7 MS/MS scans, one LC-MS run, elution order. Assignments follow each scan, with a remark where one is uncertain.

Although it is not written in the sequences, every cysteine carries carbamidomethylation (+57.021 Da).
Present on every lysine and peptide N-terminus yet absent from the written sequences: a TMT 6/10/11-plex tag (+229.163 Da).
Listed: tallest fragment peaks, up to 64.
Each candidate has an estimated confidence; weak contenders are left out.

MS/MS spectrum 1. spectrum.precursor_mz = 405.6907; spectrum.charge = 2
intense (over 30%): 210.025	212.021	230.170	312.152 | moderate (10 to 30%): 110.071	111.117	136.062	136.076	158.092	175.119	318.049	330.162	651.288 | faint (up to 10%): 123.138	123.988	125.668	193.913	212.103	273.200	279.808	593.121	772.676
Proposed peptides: no confident match

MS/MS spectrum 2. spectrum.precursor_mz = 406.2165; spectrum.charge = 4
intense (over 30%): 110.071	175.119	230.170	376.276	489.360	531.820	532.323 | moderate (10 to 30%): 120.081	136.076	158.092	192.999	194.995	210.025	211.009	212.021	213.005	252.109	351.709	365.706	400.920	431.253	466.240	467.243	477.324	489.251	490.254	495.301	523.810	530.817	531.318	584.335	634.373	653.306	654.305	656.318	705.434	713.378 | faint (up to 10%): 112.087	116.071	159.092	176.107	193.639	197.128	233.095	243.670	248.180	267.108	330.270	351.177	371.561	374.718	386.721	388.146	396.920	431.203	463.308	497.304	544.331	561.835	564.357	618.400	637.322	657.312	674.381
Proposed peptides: unidentified

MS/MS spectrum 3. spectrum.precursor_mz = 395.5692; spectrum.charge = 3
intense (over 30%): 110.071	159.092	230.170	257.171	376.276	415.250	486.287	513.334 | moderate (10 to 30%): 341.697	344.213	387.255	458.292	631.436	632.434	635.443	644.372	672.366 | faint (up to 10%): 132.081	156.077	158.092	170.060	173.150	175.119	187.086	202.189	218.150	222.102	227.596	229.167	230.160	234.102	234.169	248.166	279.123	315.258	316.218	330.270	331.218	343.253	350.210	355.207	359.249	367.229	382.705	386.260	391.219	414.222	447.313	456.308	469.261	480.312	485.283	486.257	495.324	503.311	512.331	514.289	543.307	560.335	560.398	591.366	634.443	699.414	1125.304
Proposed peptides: none found

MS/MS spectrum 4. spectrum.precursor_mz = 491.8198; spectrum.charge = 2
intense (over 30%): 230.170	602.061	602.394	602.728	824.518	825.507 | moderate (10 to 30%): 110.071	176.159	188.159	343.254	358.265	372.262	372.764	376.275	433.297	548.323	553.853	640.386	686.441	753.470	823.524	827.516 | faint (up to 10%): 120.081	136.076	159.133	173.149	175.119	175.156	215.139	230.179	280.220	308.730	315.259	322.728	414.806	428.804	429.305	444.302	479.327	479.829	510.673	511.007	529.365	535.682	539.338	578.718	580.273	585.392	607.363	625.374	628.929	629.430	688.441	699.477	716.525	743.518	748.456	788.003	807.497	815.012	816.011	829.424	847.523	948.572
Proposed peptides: no reliable match

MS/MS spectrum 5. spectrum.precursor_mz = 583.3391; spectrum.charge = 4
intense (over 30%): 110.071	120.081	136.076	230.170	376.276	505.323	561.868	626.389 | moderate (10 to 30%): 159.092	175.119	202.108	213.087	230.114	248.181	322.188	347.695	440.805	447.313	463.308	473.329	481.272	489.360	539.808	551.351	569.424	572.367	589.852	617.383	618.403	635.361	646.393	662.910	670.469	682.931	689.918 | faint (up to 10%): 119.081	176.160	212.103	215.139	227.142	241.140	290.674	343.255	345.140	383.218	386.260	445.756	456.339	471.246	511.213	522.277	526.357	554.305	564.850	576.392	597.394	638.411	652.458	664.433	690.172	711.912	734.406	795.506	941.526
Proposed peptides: no confident match

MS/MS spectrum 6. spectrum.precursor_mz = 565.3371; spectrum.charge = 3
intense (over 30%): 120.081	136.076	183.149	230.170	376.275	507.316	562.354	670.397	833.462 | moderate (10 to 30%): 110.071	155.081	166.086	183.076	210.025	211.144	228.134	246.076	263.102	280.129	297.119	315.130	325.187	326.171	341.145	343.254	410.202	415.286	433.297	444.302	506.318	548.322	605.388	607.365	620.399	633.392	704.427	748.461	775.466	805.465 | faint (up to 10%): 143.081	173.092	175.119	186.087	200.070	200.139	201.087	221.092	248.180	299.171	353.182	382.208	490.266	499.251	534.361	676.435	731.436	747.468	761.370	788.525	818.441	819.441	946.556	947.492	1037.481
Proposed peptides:
1. LTPEYLQLMK: near certain
Modifications: only the fixed ones
Molecular formula: C73[13C]8H134N14[15N]2O20S
Mass error: +0.3 ppm
Share of listed intensity explained: 34%
Peaks accounted for: {"136.076": "immonium Y", "230.170": "intact tag", "343.254": "b1", "376.275": "y1", "444.302": "b2", "507.316": "y2", "620.399": "y3", "670.397": "b4", "731.436": "y4-NH3", "748.461": "y4", "805.465": "a5", "833.462": "b5"}

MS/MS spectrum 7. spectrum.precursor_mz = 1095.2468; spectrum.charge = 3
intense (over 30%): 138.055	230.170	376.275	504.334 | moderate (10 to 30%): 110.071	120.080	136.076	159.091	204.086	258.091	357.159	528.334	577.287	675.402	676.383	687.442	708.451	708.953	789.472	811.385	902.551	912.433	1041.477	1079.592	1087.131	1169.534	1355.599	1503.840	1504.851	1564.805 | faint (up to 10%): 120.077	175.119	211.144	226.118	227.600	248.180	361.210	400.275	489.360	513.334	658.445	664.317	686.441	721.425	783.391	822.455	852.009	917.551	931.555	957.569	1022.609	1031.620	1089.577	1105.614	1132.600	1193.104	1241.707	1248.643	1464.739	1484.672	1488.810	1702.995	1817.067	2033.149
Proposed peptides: unidentified

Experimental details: Organism(s): Mus musculus. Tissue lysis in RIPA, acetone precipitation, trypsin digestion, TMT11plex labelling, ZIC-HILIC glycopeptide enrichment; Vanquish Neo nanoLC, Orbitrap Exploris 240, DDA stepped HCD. Sample conditions: strain: C57BL/6N; sex: male and female mixed in TMT set. enzyme=trypsin. The peptide ions were fragmented by HCD; the mass spectrometer was Orbitrap Exploris 240.